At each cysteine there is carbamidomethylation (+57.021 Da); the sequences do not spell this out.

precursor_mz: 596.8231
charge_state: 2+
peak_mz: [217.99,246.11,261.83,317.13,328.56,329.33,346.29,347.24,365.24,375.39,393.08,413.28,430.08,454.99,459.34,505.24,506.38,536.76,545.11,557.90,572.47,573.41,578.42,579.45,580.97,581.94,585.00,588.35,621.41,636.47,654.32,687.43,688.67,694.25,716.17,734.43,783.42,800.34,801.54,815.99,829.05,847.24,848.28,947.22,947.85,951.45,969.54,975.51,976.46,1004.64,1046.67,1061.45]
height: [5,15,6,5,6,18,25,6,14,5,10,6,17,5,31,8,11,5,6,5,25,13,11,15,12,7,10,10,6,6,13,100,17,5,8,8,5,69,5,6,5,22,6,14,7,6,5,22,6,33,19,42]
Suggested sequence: MGGFLDLLQAK, 0.99
Monoisotopic mass: 1191.6322 Da
Share of listed intensity explained: 66%
Backbone bonds with an ion: 10 of 10
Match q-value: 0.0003
Protein match: tRNA wybutosine-synthesizing protein 2/3/4 (Os07g0515000, Q8H4D4)
Protein's organism: Oryza sativa
Order taken from the database: none
What each peak is:
ion	m/z
y3	346.29
y4	459.34
y5	572.47
y6	687.43
y7	800.34
y9	1004.64
y10	1061.45
b3	246.11
b4	393.08
b5	506.38
b6	621.41
b7	734.43
b8	847.24
b9	975.51
b10	1046.67
y3-NH3	329.33
y7-NH3	783.42
a4	365.24
y7 13C	801.54
b8 13C	848.28
b9 13C	976.46

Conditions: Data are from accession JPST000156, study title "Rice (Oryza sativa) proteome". Derived from Oryza sativa. Tryptic digests of cultured rice cell proteins, optionally fractionated by SCX or IEF; nanoLC-MS/MS on an LTQ Orbitrap hybrid ion trap-orbitrap. Experimental condition: material: undifferentiated cultured cells; extract: tryptic digest. Enzyme used for proteolysis: trypsin. Analysis was carried out on LTQ Orbitrap. Fragments were measured at unit resolution, so match them within 0.5 m/z.